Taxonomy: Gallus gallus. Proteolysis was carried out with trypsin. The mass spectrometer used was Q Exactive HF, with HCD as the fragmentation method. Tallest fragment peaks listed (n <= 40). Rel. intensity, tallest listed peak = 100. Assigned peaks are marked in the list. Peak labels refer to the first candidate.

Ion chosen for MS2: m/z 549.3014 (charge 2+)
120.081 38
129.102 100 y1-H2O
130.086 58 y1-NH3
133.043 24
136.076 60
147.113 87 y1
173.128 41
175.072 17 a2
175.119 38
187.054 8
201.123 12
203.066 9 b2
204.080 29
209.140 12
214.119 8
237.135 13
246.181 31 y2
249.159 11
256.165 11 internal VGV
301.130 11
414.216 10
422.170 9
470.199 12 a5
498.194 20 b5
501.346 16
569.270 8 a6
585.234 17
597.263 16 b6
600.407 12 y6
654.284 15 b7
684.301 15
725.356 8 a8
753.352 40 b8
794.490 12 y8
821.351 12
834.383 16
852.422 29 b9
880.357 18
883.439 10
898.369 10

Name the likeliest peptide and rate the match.
DSTGHVGVVVK
Confidence in the match: 99%
Competing matches: none found

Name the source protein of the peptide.
Syndecan binding protein 2 (SDCBP2, A0A8V0YL87), residues 211 to 221.

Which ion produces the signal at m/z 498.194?
The ion at m/z 498.194 is b5, corresponding to the first 5 residues (DSTGH), charge 1+.

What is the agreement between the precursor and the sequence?
The mass error is +0.5 ppm, as the calculated m/z is 549.3011.